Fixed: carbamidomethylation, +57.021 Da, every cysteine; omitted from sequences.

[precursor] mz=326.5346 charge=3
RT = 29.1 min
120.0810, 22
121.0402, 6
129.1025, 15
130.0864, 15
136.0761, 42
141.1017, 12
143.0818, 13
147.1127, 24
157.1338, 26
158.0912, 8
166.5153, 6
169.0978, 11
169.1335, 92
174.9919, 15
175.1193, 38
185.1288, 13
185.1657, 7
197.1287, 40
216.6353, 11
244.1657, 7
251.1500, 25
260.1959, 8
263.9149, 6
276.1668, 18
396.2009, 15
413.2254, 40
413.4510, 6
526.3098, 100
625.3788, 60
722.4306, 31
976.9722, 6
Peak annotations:
| m/z | ion |
|---|---|
| 175.1193 | y1 |
| 276.1668 | y2 |
| 413.2254 | y3 |
| 526.3098 | y4 |
| 625.3788 | y5 |
| 722.4306 | y6 |
| 185.1288 | b2 |
| 158.0912 | y1-17 |
| 396.2009 | y3-17 |
| 157.1338 | a2 |
| 141.1017 | internal AP-28 |
| 143.0818 | internal AA |
| 169.0978 | internal AP |
| 169.1335 | internal PV-28 |
| 197.1287 | internal PV |
| 251.1500 | internal LH |
First choice: LAAPVLHTR (99%)
Modified residues: none | Matched intensity: 73% | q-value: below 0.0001 | Protein: Bifunctional aspartokinase/homoserine dehydrogenase (metL, B4F180) | Protein positions: 266-274 | Organism: Proteus mirabilis | Precursor neutral mass: 976.582 Da | Residues the ladder does not order: L1-A2

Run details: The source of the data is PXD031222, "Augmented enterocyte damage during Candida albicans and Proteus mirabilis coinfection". Organisms in this study: Candida albicans and Proteus mirabilis HI4320. The sample: strain: HI4320; medium: KBM cell culture medium; treatment: none (unconditioned medium); time: 5 h. The digestion used trypsin. Acquisition was done on Q Exactive HF.